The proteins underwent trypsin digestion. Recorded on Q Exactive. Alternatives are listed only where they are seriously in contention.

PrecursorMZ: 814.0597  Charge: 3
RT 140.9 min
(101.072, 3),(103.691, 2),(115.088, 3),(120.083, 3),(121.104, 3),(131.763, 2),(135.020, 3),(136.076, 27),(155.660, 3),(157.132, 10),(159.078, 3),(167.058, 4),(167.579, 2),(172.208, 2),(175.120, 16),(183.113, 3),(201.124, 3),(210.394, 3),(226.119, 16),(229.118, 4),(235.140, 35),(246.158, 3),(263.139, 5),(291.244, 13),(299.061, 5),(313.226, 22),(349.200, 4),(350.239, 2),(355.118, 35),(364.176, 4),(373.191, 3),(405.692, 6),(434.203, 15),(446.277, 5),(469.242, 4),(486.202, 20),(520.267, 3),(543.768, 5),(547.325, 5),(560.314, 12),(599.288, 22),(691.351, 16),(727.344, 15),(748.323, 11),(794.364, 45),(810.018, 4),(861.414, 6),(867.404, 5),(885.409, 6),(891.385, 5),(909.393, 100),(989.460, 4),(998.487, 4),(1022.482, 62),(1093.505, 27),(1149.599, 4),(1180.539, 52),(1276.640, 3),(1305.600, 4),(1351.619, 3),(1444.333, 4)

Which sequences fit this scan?
VYPQEMIQTGISAIDCMNSIAR (0.99)

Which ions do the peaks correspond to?
y8 909.393
y9 1022.482
y11 1180.539
y7 794.364
a2 235.140
y10 1093.505
imm Y 136.076
b5-18 599.288
internal-PQEM 486.202
internal-PQ 226.119
y6 691.351
y1 175.120
internal-PQEMIQ 727.344
y5 560.314
b6 748.323
b7 861.414
b2 263.139
y8-18 891.385
y4 446.277
internal-ID 229.118
b8 989.460
internal-IS 201.124
internal-TG 159.078
internal-IS-18 183.113
internal-MIQ 373.191
y2 246.158

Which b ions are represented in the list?
b2, b6, b7 and b8.

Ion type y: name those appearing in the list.
y1, y2, y4, y5, y6, y7, y8, y9, y10 and y11.

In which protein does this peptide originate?
Vacuolar proton pump subunit B (GSPATT00010991001, A0CVK6), residues 175 to 196; number of other genes with the same peptide: 5.